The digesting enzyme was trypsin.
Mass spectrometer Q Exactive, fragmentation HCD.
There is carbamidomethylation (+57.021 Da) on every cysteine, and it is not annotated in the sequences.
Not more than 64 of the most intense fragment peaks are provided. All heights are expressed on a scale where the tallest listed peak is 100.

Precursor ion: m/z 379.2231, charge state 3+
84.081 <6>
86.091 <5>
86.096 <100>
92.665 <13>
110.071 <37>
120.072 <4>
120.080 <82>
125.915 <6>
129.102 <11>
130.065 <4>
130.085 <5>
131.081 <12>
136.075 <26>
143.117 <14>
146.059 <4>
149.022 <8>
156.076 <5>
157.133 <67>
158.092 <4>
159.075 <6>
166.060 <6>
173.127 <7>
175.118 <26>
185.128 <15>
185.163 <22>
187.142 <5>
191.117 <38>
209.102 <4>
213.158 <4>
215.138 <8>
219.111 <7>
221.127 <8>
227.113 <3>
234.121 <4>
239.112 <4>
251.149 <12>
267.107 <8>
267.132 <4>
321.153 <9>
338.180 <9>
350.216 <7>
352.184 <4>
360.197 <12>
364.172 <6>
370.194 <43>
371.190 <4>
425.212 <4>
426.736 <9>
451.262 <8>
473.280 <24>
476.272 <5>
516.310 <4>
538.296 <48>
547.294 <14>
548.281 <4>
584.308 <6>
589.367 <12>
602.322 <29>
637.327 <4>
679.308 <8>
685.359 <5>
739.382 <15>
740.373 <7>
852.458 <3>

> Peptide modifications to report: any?
No reportable modification.

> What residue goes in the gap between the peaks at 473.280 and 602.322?
Peak-to-peak difference 129.042; matches glutamate (E), residue mass 129.043.

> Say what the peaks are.
175.12	y1 +R
360.20	y4 +GAG
473.28	y5 +L
602.32	y6 +E
739.38	y7 +H
370.19	y7 2+
852.46	y8 +L
426.74	y8 2+
476.27	y9 2+ +V
185.13	b2 +AL
158.09	y1-NH3
584.31	y6-H2O
157.13	a2
185.16	LV-CO internal
213.16	LV internal
239.11	HE-CO internal
251.15	LH internal
267.11	HE internal
350.22	VLH internal
371.19	ELGA internal
86.10	Imm-L/I
110.07	Imm-H

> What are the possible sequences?
1. ALVLHELGAGR: 99%

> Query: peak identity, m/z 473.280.
The ion y5 gives the peak at m/z 473.280; it corresponds to the last 5 residues (LGAGR), charge 1+.

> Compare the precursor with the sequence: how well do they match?
The calculated m/z comes out at 379.2243, for an error of -3.1 ppm.

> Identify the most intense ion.
Peak at m/z 86.096, assigned Imm-L/I: the immonium ion of leucine or isoleucine.